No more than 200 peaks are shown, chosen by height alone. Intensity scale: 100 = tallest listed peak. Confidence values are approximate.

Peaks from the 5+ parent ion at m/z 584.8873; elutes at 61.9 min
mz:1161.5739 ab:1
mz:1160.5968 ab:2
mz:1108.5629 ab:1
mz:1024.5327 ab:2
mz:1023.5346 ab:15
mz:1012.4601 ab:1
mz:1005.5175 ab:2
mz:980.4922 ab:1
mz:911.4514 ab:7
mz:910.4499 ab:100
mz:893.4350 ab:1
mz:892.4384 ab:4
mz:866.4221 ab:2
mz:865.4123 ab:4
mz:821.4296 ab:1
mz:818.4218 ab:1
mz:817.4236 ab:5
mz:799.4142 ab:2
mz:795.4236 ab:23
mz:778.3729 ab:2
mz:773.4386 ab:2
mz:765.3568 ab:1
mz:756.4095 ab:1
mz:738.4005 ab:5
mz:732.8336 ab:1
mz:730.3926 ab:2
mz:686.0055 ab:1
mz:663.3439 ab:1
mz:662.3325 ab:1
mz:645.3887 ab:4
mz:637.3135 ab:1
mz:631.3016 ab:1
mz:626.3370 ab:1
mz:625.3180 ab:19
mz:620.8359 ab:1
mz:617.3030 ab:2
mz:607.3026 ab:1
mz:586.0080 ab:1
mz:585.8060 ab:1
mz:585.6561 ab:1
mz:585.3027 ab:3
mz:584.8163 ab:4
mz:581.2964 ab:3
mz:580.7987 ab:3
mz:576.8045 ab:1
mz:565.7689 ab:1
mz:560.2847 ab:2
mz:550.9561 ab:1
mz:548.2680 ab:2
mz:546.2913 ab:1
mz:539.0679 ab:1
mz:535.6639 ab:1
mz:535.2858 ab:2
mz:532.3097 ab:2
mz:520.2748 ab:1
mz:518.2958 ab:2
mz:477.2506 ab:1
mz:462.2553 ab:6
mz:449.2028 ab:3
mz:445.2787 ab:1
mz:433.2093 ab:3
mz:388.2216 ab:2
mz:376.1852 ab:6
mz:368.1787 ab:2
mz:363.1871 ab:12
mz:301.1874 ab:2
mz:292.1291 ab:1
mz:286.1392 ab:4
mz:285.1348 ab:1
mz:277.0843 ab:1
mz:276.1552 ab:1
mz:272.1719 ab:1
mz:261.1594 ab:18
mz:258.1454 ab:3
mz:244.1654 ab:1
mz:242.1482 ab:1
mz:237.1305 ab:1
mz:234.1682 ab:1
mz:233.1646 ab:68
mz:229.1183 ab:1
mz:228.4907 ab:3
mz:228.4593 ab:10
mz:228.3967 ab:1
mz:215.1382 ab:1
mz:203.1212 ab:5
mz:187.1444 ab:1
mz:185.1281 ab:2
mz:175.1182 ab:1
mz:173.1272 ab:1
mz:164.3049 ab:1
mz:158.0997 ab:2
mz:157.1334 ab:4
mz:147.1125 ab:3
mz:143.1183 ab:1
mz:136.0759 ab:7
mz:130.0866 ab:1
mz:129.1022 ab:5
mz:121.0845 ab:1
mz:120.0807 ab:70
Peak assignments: [(147.1125, "y1 +K"), (244.1654, "y2 +P"), (301.1874, "y3 +G"), (388.2216, "y4 +S"), (535.2858, "y5 +F"), (663.3439, "y6 +Q"), (778.3729, "y7 +D"), (865.4123, "y8 +S"), (433.2093, "y8++"), (1012.4601, "y9 +F"), (732.8336, "y13++"), (631.3016, "y17+++"), (368.1787, "b3 +MVH"), (686.0055, "b17+++"), (129.1022, "y1-H2O"), (130.0866, "y1-NH3"), (203.1212, "a2"), (292.1291, "int(FSG)"), (120.0807, "imm. F"), (136.0759, "imm. Y"), (121.0845, "imm. F iso1"), (866.4221, "y8 iso1")]
Proposed peptide: MVHFLTHYADKIESVHFSDQFSGPK, very strong
Mods: none
Elemental formula: C134H194N34O38S
Share of listed intensity explained: 23%
Bonds covered: 12 of 24
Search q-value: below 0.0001
Protein match: PAT complex subunit CCDC47 (CCDC47, Q96A33)
Protein's organism: Homo sapiens
Measured neutral mass: 2919.400 Da
Further peaks fit a co-eluting peptide: MRLESLSYQLSGLQK/3 at m/z 584.98, with y4 445.2787, y5 532.3097, b5 617.3030, y6 645.3887, b6 730.3926, b7 817.4236, b8 980.4922

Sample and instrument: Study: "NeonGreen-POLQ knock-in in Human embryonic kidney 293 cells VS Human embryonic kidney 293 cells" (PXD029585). The sample under study is from Homo sapiens. Sample conditions: strain: HEK-293T; material: nuclear extract; extract: mNeonGreen-Trap immunoprecipitation. Enzyme: trypsin. Note that the data were acquired on Orbitrap Exploris 480 with HCD fragmentation.